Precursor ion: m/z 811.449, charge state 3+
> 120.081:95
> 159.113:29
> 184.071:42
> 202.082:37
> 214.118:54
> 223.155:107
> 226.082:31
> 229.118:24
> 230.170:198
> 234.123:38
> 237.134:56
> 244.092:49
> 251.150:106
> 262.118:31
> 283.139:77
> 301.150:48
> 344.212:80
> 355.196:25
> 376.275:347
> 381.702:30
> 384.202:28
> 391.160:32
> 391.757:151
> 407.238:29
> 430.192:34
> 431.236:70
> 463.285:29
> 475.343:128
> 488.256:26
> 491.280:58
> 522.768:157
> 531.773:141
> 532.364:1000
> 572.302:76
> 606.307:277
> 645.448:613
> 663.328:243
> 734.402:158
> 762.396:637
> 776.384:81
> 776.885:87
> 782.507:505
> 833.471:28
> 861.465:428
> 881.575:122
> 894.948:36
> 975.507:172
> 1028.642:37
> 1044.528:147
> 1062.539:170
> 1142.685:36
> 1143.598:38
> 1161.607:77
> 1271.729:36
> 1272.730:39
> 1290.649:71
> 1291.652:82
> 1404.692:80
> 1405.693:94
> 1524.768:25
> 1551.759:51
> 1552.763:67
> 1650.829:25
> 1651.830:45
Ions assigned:
y1+	376.275
y2+	475.343
y3+	532.364
y4+	645.448
y5+	782.507
y5++	391.757
y6+	881.575
y7+	1028.642
y8+	1142.685
y9+	1271.729
b1+	344.212
b2+	491.280
b3+	606.307
b4+	663.328
b5+	762.396
b6+	861.465
b7+	975.507
b8+	1062.539
b9+	1161.607
b10+	1290.649
b11+	1404.692
b12+	1551.759
b13+	1650.829
b8-H2O+	1044.528
b9-H2O+	1143.598
a2+	463.285
a5+	734.402
a6+	833.471
int NS-H2O	184.071
int NS	202.082
int VN	214.118
int HL-CO	223.155
int EN-H2O	226.082
int VE	229.118
int NF-CO	234.123
int VH	237.134
int EN	244.092
int HL	251.150
int NF	262.118
int VNS-H2O	283.139
int VNS	301.150
int FVH	384.202
int ENF	391.160
int VHLG	407.238
int NSVE	430.192
imm. F	120.081
tag ion	230.170
y9+ M+1	1272.730
b10+ M+1	1291.652
b11+ M+1	1405.693
b12+ M+1	1552.763
b13+ M+1	1651.830
Interpretation: [TMT6plex]-NFDGVVNSVENFVHLGVK[TMT6plex] (99%)
Modified residues: a TMT 6/10/11-plex tag on the N-terminus and a TMT 6/10/11-plex tag on K18
Formula: C105[13C]8H176N26[15N]2O31
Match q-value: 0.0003
From protein: RH49330p (Sccpdh2, Q9VG81)
Precursor neutral mass: 2431.325 Da

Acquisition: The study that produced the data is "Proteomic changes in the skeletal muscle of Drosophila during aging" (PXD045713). Sample species: Drosophila melanogaster. Recorded for this sample: run type: fraction series; strain: w1118; material: thorax (skeletal muscle), male; mixed conditions: age 1 week and 8 weeks; fraction: 3. Cleavage enzyme: trypsin. Mass spectrometer: Orbitrap Fusion. Fragmentation method: HCD.